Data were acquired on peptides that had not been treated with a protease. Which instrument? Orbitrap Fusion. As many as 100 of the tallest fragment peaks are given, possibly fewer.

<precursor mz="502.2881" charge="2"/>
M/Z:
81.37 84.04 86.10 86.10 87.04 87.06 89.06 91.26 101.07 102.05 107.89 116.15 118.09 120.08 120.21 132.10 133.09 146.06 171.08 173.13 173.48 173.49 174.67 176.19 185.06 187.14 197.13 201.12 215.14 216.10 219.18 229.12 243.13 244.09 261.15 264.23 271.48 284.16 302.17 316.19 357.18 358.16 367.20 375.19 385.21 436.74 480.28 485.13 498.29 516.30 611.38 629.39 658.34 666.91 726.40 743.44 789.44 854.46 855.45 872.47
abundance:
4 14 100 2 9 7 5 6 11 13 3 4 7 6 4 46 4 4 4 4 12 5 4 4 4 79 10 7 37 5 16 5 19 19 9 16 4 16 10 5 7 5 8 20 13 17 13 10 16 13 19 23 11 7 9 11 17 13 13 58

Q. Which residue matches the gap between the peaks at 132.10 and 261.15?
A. The difference is 129.05, which corresponds to glutamate (E), residue mass 129.04.

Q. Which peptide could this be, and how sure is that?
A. TLTSLLNEI
Match probability: 99%

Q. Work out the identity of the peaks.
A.
Imm-E-H2O: 84.04
Imm-L/I: 86.10
Imm-N: 87.06
Imm-E: 102.05
y1+: 132.10
int(SL-CO): 173.13
a2+: 187.14
b2-H2O+: 197.13
int(SL): 201.12
b2+: 215.14
int(NE-CO): 216.10
y2-H2O+: 243.13
int(NE): 244.09
y2+: 261.15
int(LTS-H2O): 284.16
int(LTS): 302.17
b3+: 316.19
y3-H2O+: 357.18
y3-NH3+: 358.16
y3+: 375.19
b4-H2O+: 385.21
b5-H2O+: 498.29
b5+: 516.30
b6-H2O+: 611.38
b6+: 629.39
b7-NH3+: 726.40
b7+: 743.44
y7+: 789.44
b8-H2O+: 854.46
b8-NH3+: 855.45
b8+: 872.47

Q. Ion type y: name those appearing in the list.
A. y1, y2, y3 and y7.

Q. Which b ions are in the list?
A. b2, b3, b5, b6, b7 and b8.

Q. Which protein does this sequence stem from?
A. MAX gene-associated protein (MGA, Q8IWI9), residues 2822 to 2830.